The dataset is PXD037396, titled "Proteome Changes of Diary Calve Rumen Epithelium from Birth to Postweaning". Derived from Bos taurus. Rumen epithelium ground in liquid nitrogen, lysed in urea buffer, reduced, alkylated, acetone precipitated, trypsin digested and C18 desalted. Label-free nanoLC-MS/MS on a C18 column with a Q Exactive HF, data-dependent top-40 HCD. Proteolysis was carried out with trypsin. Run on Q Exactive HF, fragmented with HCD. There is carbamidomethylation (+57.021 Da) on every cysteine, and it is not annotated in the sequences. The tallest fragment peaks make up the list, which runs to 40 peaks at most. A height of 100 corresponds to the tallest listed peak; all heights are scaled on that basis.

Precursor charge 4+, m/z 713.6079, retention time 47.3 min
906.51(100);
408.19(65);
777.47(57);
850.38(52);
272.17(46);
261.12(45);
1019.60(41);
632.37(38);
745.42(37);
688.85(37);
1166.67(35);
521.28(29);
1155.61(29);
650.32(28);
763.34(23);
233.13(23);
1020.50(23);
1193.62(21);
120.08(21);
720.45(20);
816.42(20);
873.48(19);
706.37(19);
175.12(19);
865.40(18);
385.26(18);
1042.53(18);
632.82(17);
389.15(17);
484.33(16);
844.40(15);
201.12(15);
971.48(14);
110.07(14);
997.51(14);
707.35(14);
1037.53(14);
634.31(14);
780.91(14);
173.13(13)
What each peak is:
imm. H: 110.07
y_5: 634.31
b_12++: 688.85
y_6: 763.34
b_14++: 780.91
b_15++: 816.42
y_7: 850.38
Candidate sequences:
  VNKHPDPTTLCLIAAEAGLSEEETQK: highly likely, 90%
PTMs: only the fixed ones
Elemental formula: C121H199N33O44S
Calculated monoisotopic mass: 2850.4069 Da
Intensity explained: 16%
Backbone bonds with an ion: 6 of 25
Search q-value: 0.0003
Neutral mass: 2850.402 Da
Order not shown by the fragments: V1-L12, I13-A14, E16-L19, E22-K26